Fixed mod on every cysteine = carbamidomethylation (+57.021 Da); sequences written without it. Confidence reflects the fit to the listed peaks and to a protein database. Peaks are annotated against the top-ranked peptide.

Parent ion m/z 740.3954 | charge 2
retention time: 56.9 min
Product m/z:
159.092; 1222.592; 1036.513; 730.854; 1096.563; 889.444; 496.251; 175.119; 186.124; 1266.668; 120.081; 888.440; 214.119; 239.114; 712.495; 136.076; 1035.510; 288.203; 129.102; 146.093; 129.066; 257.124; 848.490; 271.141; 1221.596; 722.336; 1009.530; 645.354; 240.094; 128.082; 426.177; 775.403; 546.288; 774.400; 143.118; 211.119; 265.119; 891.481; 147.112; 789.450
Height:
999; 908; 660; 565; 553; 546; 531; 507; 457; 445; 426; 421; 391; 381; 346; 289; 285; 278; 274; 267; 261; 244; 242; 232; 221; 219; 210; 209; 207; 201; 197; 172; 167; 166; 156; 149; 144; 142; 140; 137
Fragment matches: 175.119 [y1]; 789.450 [y7]; 1009.530 [y9]; 1096.563 [y10]; 1266.668 [y12]; 214.119 [b2]; 271.141 [b3]; 888.440 [b9-NH3]; 186.124 [a2]; 136.076 [Imm-Y]
Suggested sequence: NVGISGYTLETLGR
Estimated confidence: 0.90
Could also be: nothing close
Molecular formula: C64H106N18O22
Calculated monoisotopic mass: 1478.7729 Da
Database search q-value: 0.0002
Order taken from the database: N1-V2, G6-Y7, T8-G13

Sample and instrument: Proteolysis: trypsin. Instrument and fragmentation method: Orbitrap Exploris 480, HCD.